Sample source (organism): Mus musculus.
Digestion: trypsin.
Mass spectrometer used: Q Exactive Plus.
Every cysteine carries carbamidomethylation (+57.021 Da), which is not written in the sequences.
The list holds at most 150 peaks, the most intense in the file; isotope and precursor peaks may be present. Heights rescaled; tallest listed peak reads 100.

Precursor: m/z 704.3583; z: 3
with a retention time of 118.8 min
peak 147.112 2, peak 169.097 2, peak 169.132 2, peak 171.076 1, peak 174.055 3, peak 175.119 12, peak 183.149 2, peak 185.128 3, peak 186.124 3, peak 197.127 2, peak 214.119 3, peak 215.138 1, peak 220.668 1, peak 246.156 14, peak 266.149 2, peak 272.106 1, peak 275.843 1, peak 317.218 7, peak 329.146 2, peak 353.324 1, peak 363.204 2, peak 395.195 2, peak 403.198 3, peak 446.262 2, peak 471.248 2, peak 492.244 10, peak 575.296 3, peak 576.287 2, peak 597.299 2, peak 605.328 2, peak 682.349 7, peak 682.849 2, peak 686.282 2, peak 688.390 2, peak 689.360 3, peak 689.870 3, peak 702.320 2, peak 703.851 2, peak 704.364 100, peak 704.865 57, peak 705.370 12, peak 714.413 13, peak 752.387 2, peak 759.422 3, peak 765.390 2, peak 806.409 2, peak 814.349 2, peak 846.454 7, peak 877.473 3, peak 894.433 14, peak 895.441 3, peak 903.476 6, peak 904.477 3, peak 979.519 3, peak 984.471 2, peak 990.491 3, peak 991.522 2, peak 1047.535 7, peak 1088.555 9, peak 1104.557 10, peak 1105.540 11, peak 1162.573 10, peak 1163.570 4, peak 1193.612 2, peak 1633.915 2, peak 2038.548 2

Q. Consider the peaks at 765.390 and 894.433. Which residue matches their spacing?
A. A gap of 129.043 fits glutamate (E), residue mass 129.043.

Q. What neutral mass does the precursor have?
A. Evaluating 3 × (m/z − 1.00728) gives 2110.053 Da.

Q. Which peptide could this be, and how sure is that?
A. IAW(+31.99)PPPAELGGSGSALEEGIK, probability 90%

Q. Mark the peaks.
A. 147.112 = y1, 185.128 = b2, 266.149 = internal PPA, 317.218 = y3, 363.204 = internal PPPA, 403.198 = b3, 446.262 = y4, 492.244 = internal PPPAE, 575.296 = y5, 597.299 = b5, 605.328 = internal PPPAEL, 688.390 = y6, 759.422 = y7, 765.390 = b7, 806.409 = y17^2+, 846.454 = y8, 894.433 = b8, 895.441 = b8 iso1, 903.476 = y9, 904.477 = y9 iso1, 990.491 = y10, 1047.535 = y11, 1104.557 = y12

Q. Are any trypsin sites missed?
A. Zero missed sites.